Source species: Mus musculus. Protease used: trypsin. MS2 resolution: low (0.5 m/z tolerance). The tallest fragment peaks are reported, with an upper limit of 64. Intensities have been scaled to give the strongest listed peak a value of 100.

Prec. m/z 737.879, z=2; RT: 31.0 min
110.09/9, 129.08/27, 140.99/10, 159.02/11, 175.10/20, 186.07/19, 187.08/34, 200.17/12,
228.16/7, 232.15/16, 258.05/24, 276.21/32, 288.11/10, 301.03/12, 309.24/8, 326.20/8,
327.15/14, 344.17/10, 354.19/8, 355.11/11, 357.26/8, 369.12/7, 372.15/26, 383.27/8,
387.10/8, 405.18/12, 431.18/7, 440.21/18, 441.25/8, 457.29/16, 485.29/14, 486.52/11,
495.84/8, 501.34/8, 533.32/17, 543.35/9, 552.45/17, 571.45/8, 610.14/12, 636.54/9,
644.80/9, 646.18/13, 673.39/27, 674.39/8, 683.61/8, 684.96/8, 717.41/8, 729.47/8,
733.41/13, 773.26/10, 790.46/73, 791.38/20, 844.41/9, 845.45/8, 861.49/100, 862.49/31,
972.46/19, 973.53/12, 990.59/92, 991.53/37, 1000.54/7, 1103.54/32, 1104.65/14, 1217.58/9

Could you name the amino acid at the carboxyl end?
Arginine, written R.

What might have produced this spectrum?
ADANLEAGSLKETR
Conf.: confident

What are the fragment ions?
159.02: a2
175.10: y1
187.08: b2
258.05: b3
276.21: y2
344.17: a4
354.19: b4-H2O
355.11: b4-NH3
372.15: b4
405.18: y3
431.18: y8++
457.29: a5
485.29: b5
495.84: y9++
533.32: y4
552.45: y10++
644.80: y12++
733.41: y6
790.46: y7
791.38: y7 iso1
861.49: y8
862.49: y8 iso1
990.59: y9
991.53: y9 iso1
1103.54: y10
1104.65: y10 iso1
1217.58: y11

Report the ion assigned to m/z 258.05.
Ion: b3. m/z: 258.05. Corresponds to the first 3 residues (ADA), charge 1+.

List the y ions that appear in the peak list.
y1, y2, y3, y4, y6, y7, y8, y9, y10, y11 and y12.

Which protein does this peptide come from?
Fibrillin-1 (Fbn1, Q61554), residues 25 to 38.

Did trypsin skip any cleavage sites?
Yes: after K11 (1 in all).